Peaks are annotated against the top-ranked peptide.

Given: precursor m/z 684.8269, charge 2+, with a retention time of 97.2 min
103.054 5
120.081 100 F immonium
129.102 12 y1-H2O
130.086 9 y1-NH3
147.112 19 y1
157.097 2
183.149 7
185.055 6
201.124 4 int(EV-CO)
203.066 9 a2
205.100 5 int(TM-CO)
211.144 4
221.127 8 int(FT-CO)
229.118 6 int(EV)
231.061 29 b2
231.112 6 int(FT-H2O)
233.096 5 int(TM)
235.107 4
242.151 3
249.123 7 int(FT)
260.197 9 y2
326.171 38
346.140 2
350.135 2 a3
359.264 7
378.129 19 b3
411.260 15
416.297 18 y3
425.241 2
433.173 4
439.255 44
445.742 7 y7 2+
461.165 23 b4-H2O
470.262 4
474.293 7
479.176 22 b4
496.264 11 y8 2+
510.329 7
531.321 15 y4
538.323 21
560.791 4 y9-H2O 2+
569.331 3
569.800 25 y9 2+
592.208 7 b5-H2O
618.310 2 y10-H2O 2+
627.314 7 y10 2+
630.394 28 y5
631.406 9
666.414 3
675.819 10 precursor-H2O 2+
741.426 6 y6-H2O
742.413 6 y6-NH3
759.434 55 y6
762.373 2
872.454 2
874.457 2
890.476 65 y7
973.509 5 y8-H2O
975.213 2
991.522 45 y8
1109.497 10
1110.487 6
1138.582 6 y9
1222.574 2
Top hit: DDFTMEVDRLK
Confidence in the match: very high
Mods: none
Elemental formula: C58H93N15O21S
Bonds covered: 10 of 10
From protein: Inositol 1,4,5-trisphosphate-gated calcium channel ITPR2 (ITPR2, Q14571)
Species: Homo sapiens

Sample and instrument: The biological source of the sample is Homo sapiens. Experimental condition: method: Q Exactive, LC-MS/MS. Protease used: trypsin. Precursors were fragmented using HCD.